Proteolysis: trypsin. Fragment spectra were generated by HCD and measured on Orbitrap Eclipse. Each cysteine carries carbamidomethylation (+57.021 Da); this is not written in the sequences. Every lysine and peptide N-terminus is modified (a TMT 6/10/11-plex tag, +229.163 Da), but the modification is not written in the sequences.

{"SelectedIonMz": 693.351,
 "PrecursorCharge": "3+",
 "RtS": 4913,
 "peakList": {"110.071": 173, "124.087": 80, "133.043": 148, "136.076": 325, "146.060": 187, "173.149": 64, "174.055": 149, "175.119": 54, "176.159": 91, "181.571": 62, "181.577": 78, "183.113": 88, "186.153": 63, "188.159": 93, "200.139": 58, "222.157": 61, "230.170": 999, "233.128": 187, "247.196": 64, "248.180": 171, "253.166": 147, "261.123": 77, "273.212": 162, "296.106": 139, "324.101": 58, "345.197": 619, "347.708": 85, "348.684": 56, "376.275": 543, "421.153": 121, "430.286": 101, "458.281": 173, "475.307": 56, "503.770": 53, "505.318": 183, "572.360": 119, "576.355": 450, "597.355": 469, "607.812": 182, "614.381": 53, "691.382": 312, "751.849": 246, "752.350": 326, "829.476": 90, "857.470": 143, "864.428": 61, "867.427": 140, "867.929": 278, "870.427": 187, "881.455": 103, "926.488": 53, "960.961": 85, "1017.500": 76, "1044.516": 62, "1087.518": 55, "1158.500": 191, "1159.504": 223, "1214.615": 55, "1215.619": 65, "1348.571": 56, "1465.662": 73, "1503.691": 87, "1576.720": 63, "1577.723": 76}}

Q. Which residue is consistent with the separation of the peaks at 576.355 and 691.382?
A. Observed difference: 115.027. Matching residue: aspartate (D). Residue mass: 115.027.

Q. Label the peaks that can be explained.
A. 376.275 y1, 505.318 y2, 253.166 y2^2, 576.355 y3, 691.382 y4, 881.455 y5, 1044.516 y6, 867.427 y11^2, 345.197 b1, 458.281 b2, 614.381 b3, 751.849 b9^2, 864.428 y5-NH3, 597.355 b3-NH3, 347.708 b4-NH3^2, 857.470 b5-NH3, 1017.500 b6-NH3, 430.286 a2, 233.128 PY-CO internal, 261.123 PY internal, 296.106 YC-CO internal, 324.101 YC internal, 421.153 PYC internal, 133.043 imm C(cam), 136.076 imm Y, 230.170 intact tag, 752.350 b9^2+i, 867.929 y11^2+i

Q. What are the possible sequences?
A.
1) DIRPYCYW[+3.9949]DAEK (90%)

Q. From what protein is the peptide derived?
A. Aspartate aminotransferase, cytoplasmic (Got1, P05201), residues 155 to 166.

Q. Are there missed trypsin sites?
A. No.